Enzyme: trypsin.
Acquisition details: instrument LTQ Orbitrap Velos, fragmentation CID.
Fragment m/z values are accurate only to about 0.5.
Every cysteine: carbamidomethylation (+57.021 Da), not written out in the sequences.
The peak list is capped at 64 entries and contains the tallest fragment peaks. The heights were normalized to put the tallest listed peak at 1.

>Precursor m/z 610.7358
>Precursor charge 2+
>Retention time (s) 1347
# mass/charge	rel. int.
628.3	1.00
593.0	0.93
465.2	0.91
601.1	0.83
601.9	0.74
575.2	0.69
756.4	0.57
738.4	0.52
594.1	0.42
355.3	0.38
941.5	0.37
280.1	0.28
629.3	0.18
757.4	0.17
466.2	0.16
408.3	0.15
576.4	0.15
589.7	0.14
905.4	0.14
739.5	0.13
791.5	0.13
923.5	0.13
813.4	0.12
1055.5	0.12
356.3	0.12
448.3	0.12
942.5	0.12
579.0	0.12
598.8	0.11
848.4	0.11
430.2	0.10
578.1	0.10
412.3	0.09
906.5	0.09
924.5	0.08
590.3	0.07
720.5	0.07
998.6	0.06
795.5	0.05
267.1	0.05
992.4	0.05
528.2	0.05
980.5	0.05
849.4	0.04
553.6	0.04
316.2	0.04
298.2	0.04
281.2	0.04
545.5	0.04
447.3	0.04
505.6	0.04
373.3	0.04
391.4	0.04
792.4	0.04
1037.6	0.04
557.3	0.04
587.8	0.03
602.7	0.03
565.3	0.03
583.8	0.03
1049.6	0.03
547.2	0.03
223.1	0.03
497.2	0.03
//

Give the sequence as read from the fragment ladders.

Converting the precursor at m/z 610.7358 (2+) to neutral mass gives 1219.457 Da.

y fragments, read from the C-terminus, starting with one water and one proton (19.018):
y2 223.1: +204.1 = maybe F + G, or G + M(+15.99); order not shown
y3 280.1: +57.0 = G
y4 408.3: +128.2 = K/Q
y5 465.2: +56.9 = G
y6 628.3: +163.1 = Y
y7 791.5: +163.2 = Y
y8 848.4: +56.9 = G
y9 905.4: +57.0 = G
y11 1049.6: +144.2 = maybe G + S; order not shown
End of the y ladder to MH+: 170.9 = maybe G + N; order not shown

Take a proton (1.007) as the start and read the b series from the N-terminus:
b? 316.2: +315.2 = maybe E + W; order not shown
b? 373.3: +57.1 = G
b? 430.2: +56.9 = G
b? 756.4: +326.2 = tentatively Y + Y
b? 813.4: +57.0 = G
b? 941.5: +128.1 = K/Q
b? 998.6: +57.1 = G
b? 1055.5: +56.9 = G
From the final b ion to the full peptide (MH+, water subtracted): 147.0 = tentatively F, or M(+15.99)

What the steps support is <gap 170.9><gap 144.2>GGYYG(K/Q)GG<gap 147.0>; they leave the rest open.

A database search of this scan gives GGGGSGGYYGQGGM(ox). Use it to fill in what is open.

170.9 Da is GGG, whose residues add up to 171.064.
144.2 Da is GS, whose residues add up to 144.053.
147.0 Da is M(ox), whose residues add up to 147.035.
Calculated mass 1219.456 Da; observed 1219.457 Da.

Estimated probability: 99%
What each peak is:
* 223.1 = y2 +GM(ox)
* 280.1 = y3 +G
* 408.3 = y4 +Q
* 465.2 = y5 +G
* 628.3 = y6 +Y
* 791.5 = y7 +Y
* 848.4 = y8 +G
* 905.4 = y9 +G
* 1049.6 = y11 +GS
* 316.2 = b5
* 373.3 = b6 +G
* 430.2 = b7 +G
* 756.4 = b9 +YY
* 813.4 = b10 +G
* 941.5 = b11 +Q
* 998.6 = b12 +G
* 1055.5 = b13 +G
* 447.3 = y5-H2O
* 448.3 = y5-NH3
* 298.2 = b5-H2O
* 355.3 = b6-H2O
* 412.3 = b7-H2O
* 575.2 = b8-H2O
* 738.4 = b9-H2O
* 795.5 = b10-H2O
* 923.5 = b11-H2O
* 980.5 = b12-H2O
* 1037.6 = b13-H2O
* 565.3 = a8
* 356.3 = b6-H2O+i
* 466.2 = y5+i
* 576.4 = b8-H2O+i
* 629.3 = y6+i
* 739.5 = b9-H2O+i
* 757.4 = b9+i
* 792.4 = y7+i
* 849.4 = y8+i
* 906.5 = y9+i
* 942.5 = b11+i